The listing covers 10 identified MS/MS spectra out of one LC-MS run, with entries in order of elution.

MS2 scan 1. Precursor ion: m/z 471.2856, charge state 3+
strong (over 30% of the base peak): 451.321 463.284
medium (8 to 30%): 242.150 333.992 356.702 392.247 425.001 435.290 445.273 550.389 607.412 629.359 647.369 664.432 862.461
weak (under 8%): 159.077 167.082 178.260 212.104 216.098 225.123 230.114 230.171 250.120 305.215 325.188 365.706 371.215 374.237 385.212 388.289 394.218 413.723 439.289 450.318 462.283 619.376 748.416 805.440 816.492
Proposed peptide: (+304.21)-SAPSTGGVK(+304.21) [near certain]
Calculated mass: 1410.8328 Da
Marked peaks: 451.32 is y1, 463.28 is b2, 392.25 is b1, 862.46 is b7, 629.36 is b4-H2O, 607.41 is y3, 664.43 is y4, 647.37 is b4, 445.27 is b2-H2O, 550.39 is y2, 435.29 is a2, 305.22 is intact tag, 216.10 is internal TGG, 619.38 is a4, 805.44 is b6, 374.24 is y5-H2O(2+), 748.42 is b5, 159.08 is internal TG

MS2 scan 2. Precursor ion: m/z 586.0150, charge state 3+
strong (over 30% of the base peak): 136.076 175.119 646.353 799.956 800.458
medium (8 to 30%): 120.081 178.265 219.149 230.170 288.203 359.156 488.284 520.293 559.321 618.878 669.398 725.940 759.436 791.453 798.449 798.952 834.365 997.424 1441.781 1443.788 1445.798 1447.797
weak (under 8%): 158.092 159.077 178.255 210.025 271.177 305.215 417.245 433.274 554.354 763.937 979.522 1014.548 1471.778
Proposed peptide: (+304.21)-QLEK(+304.21)ETLMR [very likely]
Calculated mass: 1755.0210 Da
Marked peaks: 175.12 is y1, 791.45 is b8(2+), 669.40 is b6(2+), 520.29 is y4, 618.88 is b5(2+), 725.94 is b7(2+), 433.27 is b1, 554.35 is b4(2+), 305.22 is intact tag, 158.09 is y1-NH3

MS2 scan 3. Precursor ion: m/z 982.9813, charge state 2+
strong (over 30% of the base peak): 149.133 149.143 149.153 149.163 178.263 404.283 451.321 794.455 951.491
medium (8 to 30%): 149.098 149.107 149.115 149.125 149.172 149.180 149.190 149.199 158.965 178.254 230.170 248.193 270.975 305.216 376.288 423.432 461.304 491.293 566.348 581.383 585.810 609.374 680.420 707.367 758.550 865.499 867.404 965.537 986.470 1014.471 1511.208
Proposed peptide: (+304.21)-WTDC(+57.02)FPC(+57.02)QDK(+304.21) [near certain]
Calculated mass: 1963.9418 Da
Marked peaks: 951.49 is y5, 451.32 is y1, 305.22 is intact tag, 707.37 is b3, 491.29 is b1, 867.40 is b4, 986.47 is a5, 1014.47 is b5, 566.35 is y2

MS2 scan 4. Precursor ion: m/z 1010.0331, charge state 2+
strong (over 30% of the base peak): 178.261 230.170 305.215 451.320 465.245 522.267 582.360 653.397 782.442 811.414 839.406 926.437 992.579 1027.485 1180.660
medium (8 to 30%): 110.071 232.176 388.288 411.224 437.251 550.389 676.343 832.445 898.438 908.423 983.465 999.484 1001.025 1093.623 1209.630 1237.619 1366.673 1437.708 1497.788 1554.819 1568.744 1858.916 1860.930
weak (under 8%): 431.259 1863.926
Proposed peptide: (+304.21)-C(+57.02)GPGYSTPLEAMK(+304.21) [near certain]
Calculated mass: 2018.0462 Da
Marked peaks: 992.58 is y6, 465.25 is b1, 451.32 is y1, 926.44 is b6, 1027.49 is b7, 653.40 is y3, 522.27 is b2, 839.41 is b5, 305.22 is intact tag, 1180.66 is y8, 782.44 is y4, 582.36 is y2, 811.41 is a5, 1366.67 is b10, 676.34 is b4, 437.25 is a1, 1001.03 is precursor-H2O(2+), 1093.62 is y7, 1497.79 is y11, 999.48 is a7, 1237.62 is b9, 1554.82 is y12, 908.42 is b6-H2O, 1437.71 is b11, 411.22 is internal PLEA, 1209.63 is a9, 1568.74 is b12, 898.44 is a6

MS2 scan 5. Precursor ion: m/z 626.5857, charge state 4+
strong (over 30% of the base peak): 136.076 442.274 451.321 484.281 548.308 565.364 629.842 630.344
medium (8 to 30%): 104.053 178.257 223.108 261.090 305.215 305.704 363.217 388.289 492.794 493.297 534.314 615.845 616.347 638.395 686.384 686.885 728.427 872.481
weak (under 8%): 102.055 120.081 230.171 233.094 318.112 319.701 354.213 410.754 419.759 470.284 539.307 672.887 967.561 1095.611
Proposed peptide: (+304.21)-HPVSLEQYLMEGSYNK(+304.21) [near certain]
Calculated mass: 2502.3074 Da
Marked peaks: 548.31 is b7(2+), 630.34 is b8(2+) M+1, 136.08 is imm. Y, 565.36 is y2, 629.84 is b8(2+), 451.32 is y1, 442.27 is b1, 484.28 is b6(2+), 686.89 is b9(2+) M+1, 686.38 is b9(2+), 305.22 is intact tag, 728.43 is y3, 638.40 is b3, 872.48 is y5, 363.22 is b4(2+), 261.09 is internal ME, 104.05 is imm. M, 967.56 is b6, 410.75 is b5-H2O(2+), 319.70 is b3(2+), 102.06 is imm. E, 1095.61 is b7, 354.21 is b4-H2O(2+), 419.76 is b5(2+), 233.09 is internal ME-CO, 318.11 is internal MEG, 539.31 is b7-H2O(2+)

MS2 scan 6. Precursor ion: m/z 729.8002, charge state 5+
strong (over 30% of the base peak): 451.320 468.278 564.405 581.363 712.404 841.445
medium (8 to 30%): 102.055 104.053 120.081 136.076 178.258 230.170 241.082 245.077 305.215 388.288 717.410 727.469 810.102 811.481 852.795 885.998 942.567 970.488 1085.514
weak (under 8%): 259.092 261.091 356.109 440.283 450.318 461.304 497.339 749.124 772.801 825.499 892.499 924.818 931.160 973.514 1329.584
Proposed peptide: (+304.21)-YLMEEDEDAYK(+304.21)K(+304.21)QFSQYIK(+304.21) [near certain]
Calculated mass: 3643.9590 Da
Marked peaks: 451.32 is y1, 581.36 is b2, 712.40 is b3, 564.41 is y2, 468.28 is b1, 841.45 is b4, 727.47 is y3, 136.08 is imm. Y, 305.22 is intact tag, 102.06 is imm. E, 104.05 is imm. M, 1085.51 is b6, 970.49 is b5, 120.08 is imm. F, 245.08 is internal ED, 810.10 is b12(3+), 942.57 is y5, 852.80 is b13(3+), 241.08 is internal EE-H2O, 440.28 is a1, 259.09 is internal EE, 749.12 is y10(3+), 973.51 is b16(3+), 261.09 is internal ME, 825.50 is y8(2+), 772.80 is y11(3+), 1329.58 is b8, 892.50 is y14(3+)

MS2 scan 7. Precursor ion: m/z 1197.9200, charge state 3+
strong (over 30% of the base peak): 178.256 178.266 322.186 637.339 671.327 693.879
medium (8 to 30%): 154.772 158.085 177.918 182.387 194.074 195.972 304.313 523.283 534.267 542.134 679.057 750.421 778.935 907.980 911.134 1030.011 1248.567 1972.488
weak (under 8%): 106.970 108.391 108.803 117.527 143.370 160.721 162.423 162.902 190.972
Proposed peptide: (+304.21)-LRPSGDDVELIGEEEDVSVYDIADHPDFR [very likely]
Calculated mass: 3590.7337 Da
Marked peaks: 671.33 is y5, 637.34 is b9(2+), 322.19 is y2, 693.88 is b10(2+), 1030.01 is b16(2+), 534.27 is y4, 778.94 is b12(2+), 523.28 is b7(2+), 750.42 is b11(2+), 907.98 is b14(2+), 1248.57 is y10

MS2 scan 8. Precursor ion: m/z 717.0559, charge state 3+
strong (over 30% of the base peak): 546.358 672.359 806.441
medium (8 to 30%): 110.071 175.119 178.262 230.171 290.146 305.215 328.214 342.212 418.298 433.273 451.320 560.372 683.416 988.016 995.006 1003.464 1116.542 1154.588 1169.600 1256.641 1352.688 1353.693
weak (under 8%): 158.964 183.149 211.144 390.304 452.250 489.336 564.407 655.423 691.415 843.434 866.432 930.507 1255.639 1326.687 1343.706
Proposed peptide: (+304.21)-IAAMDPIIC(+57.02)TALREDR [very likely]
Calculated mass: 2148.1356 Da
Marked peaks: 672.36 is y11(2+), 806.44 is b5, 175.12 is y1, 290.15 is y2, 1116.54 is y9-NH3, 418.30 is b1, 1003.46 is y8-NH3, 560.37 is b3, 988.02 is b15(2+), 305.22 is intact tag, 489.34 is b2, 183.15 is internal PI-CO, 1326.69 is y11-NH3, 1343.71 is y11, 211.14 is internal PI, 691.42 is b4, 843.43 is y7-NH3, 390.30 is a1, 930.51 is b14(2+), 866.43 is y15(2+)

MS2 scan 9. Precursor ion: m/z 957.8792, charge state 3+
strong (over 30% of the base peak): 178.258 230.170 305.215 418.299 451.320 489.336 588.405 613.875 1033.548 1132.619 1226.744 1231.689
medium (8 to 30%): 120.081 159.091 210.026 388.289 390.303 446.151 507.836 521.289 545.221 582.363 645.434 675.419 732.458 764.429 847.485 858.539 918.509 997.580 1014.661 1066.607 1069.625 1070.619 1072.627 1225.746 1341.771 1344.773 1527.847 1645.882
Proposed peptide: (+304.21)-IAVGSDADVVIWDPDK(+304.21)MK(+304.21) [near certain]
Calculated mass: 2870.6034 Da
Marked peaks: 1033.55 is b8, 613.88 is y5(2+), 489.34 is b2, 588.41 is b3, 1226.74 is y5, 418.30 is b1, 451.32 is y1, 1132.62 is b9, 305.22 is intact tag, 1231.69 is b10, 847.49 is b6, 390.30 is a1, 159.09 is imm. W, 582.36 is y2, 1014.66 is y3, 1344.77 is b11, 507.84 is y3(2+), 1341.77 is y6, 1527.85 is y7, 732.46 is b5, 764.43 is y7(2+), 1645.88 is b13

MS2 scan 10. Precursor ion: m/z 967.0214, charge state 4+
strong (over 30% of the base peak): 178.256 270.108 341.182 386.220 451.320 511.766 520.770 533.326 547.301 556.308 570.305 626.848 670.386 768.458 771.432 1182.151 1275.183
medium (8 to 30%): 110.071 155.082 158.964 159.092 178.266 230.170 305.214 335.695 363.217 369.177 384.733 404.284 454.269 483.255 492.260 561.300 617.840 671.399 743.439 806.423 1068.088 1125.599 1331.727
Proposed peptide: (+304.21)-VEHTPDGVLWLDTQVVLAM(+15.99)PYDTPVPGYK(+304.21) [very likely]
Calculated mass: 3864.0305 Da
Marked peaks: 768.46 is y4, 771.43 is b4, 570.31 is b8(2+), 533.33 is b2, 451.32 is y1, 626.85 is b9(2+), 520.77 is b7(2+), 386.22 is b4(2+), 670.39 is b3, 511.77 is b7-H2O(2+), 270.11 is internal PDG, 335.70 is b3(2+), 110.07 is imm. H, 404.28 is b1, 369.18 is internal PDGV, 561.30 is b8-H2O(2+), 671.40 is y3, 384.73 is y4(2+), 492.26 is b6(2+), 743.44 is a4, 617.84 is b9-H2O(2+), 483.26 is b6-H2O(2+), 305.21 is intact tag, 155.08 is internal PG, 159.09 is imm. W

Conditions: In terms of species, the sample is from Mus musculus. Recorded for this sample: material: heart. Digest: trypsin. The peptide ions were fragmented by HCD; the mass spectrometer was Orbitrap Fusion Lumos.